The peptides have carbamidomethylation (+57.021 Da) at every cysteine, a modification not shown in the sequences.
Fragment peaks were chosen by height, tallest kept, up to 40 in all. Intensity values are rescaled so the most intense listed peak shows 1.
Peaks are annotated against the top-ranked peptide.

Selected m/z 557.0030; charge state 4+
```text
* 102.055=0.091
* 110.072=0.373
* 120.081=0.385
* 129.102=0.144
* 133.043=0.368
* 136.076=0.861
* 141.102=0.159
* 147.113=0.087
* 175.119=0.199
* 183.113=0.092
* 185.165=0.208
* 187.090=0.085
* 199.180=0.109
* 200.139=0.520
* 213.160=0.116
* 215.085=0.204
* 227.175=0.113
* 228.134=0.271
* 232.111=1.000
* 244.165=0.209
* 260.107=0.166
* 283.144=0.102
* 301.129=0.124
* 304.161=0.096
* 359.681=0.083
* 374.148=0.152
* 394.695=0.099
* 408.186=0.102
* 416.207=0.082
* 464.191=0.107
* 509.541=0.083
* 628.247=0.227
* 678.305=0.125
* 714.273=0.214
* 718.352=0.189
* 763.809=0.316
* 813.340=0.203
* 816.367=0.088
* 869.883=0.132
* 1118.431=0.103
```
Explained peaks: 175.119 y(1) +R; 304.161 y(2) +E; 464.191 y(3) +C; 301.129 y(4)++ +H; 1118.431 y(9); 628.247 y(10)++ +H; 714.273 y(12)++ +GD; 763.809 y(13)++ +V; 509.541 y(13)+++; 813.340 y(14)++ +V; 869.883 y(15)++ +I; 260.107 b(2) +CV; 374.148 b(3) +N; 133.043 a(1); 232.111 a(2); 185.165 IV-CO internal; 199.180 II-CO internal; 200.139 NI-CO internal; 213.160 IV internal; 227.175 II internal; 228.134 NI internal; 102.055 Imm-E; 110.072 Imm-H
Peptide call: CVNIIVVGDHGMEEAHCER
Chance of being right: 99%
Alternative assignments: none found
Mods: only the fixed ones; Calculated mass: 2223.9823 Da; Matched intensity: 63%; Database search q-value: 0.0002; From protein: Ectonucleotide pyrophosphatase/phosphodiesterase family member 2 (enpp2l, A0ABM3E2E4); Protein's organism: Salmo salar; Order not shown by the fragments: C1-V2, G8-D9, G11-A15

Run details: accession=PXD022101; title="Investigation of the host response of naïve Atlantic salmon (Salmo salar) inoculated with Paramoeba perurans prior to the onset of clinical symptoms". Organism: Salmo salar. Sample details: material: blood serum. The peptides result from digestion with trypsin. Instrument used: Q Exactive. Fragmentation used: HCD.